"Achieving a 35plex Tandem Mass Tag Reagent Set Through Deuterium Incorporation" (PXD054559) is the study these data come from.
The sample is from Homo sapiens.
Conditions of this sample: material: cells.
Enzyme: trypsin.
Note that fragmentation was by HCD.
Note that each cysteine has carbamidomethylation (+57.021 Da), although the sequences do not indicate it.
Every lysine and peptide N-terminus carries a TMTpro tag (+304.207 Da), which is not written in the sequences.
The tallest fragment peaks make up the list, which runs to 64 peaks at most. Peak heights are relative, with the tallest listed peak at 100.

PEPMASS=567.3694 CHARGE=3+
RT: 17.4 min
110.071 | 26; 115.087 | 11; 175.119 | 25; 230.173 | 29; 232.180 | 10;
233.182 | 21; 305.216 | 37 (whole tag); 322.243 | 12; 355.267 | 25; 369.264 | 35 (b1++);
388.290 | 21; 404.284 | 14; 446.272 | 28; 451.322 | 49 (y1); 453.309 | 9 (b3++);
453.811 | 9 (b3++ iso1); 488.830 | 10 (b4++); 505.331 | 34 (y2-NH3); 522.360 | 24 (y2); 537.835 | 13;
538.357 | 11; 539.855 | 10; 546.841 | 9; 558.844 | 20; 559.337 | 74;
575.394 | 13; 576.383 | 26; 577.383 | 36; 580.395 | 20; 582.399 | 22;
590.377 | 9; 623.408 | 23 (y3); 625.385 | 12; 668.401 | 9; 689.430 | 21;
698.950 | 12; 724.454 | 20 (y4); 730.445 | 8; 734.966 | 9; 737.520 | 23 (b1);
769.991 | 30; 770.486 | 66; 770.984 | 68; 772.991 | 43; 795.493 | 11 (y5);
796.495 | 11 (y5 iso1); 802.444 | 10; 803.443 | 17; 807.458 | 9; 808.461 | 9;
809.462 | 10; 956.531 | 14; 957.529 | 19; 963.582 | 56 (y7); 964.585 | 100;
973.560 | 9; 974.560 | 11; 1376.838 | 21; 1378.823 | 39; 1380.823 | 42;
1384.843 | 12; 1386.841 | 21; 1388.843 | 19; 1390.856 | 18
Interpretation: KPAATTAK [0.99]
Modifications: only the fixed ones
Chemical formula: C58[13C]21H137N13[15N]6O20
Calculated mass: 1699.0814 Da
Intensity explained: 24%
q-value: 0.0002